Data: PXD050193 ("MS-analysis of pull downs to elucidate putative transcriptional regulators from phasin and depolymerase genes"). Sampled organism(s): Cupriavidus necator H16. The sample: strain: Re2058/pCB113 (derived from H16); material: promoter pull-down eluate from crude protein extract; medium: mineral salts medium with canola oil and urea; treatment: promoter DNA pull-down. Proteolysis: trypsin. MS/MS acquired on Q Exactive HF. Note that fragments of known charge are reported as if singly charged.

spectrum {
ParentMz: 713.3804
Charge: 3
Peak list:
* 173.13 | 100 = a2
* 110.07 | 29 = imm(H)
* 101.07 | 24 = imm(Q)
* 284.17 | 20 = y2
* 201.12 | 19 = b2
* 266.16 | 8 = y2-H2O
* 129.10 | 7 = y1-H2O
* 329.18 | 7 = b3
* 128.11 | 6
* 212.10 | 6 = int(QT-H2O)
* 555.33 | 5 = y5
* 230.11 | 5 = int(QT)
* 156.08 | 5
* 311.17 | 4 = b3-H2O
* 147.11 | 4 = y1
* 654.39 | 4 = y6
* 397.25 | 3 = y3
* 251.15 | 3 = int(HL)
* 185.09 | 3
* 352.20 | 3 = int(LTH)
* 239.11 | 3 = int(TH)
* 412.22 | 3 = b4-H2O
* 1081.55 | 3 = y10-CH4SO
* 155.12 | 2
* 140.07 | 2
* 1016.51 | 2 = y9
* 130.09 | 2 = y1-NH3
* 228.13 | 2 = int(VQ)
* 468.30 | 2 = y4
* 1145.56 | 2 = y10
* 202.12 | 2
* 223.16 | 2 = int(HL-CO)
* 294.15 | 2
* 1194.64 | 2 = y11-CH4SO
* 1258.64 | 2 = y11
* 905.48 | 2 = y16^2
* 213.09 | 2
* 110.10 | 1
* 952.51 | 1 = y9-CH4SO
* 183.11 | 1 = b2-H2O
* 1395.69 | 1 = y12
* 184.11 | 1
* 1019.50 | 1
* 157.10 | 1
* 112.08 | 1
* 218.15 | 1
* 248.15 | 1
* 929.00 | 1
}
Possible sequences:
#1 TVQTVLTHLENTM[+15.9949]VSAIHK	almost certain
Molecular formula: C92H156N26O30S
Calculated monoisotopic mass: 2137.1201 Da
Error: -0.4 ppm
Bonds covered: 12 of 18
From protein: DNA-binding protein (PHG287, Q7WX55)
Protein's organism: Cupriavidus necator
Neutral mass: 2137.119 Da
Stretches of unproven order: T1-V2, T4-T7, N11-M13